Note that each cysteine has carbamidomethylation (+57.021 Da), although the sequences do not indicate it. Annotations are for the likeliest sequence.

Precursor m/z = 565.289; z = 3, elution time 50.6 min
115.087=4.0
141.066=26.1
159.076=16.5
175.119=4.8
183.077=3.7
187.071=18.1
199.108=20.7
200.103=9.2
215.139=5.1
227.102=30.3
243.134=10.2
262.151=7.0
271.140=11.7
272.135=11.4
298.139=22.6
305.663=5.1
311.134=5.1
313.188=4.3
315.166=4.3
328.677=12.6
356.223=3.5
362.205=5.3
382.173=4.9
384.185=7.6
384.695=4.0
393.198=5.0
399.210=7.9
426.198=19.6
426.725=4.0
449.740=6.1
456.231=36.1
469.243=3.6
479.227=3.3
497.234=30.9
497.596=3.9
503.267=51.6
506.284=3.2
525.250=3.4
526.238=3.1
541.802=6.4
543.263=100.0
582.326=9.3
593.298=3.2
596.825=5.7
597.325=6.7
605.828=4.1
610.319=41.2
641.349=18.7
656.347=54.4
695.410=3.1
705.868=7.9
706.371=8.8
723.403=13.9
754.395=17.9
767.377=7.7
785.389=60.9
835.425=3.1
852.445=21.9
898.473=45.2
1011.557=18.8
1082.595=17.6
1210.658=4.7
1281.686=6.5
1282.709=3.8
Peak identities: y1 +R 175.119, y2 +S 262.151, y3 +H 399.210, y4 +G 456.231, y5 +S 543.263, y5²⁺ 272.135, y6 +I 656.347, y6²⁺ 328.677, y7 +E 785.389, y7²⁺ 393.198, y8 +L 898.473, y8²⁺ 449.740, y9 +L 1011.557, y9²⁺ 506.284, y10 +A 1082.595, y10²⁺ 541.802, y11 +Q 1210.658, y11²⁺ 605.828, y12 +A 1281.686, y12²⁺ 641.349, y13²⁺ +E 705.868, y14²⁺ +P 754.395, y14³⁺ 503.267, b2 +AD 187.071, y5-H2O 525.250, y5-NH3 526.238, y7-H2O 767.377, y11-H2O²⁺ 596.825, a2 159.076, internal-PE-CO 199.108, internal-AQ 200.103, internal-LE-CO 215.139, internal-PE 227.102, internal-LE 243.134, internal-AQA 271.140, internal-PEA 298.139, internal-QAL 313.188, internal-PEAQ 426.198, internal-PEAQA 497.234, internal-PEAQAL 610.319, y11-H2O²⁺+i 597.325, y13²⁺+i 706.371
Assignment: ADPEAQALLEISGHSR
Confidence in the match: very strong
Alternative assignments: none in contention
Modified residues: none; Molecular formula: C71H116N22O26; Theoretical neutral mass: 1692.8431 Da; Share of listed intensity explained: 84%; Backbone bonds with an ion: 14 of 15; Protein: MTOR-associated protein MEAK7 (MEAK7, Q6P9B6); Protein positions: 429-444

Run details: Sample species: Homo sapiens. Peptides were fragmented with HCD.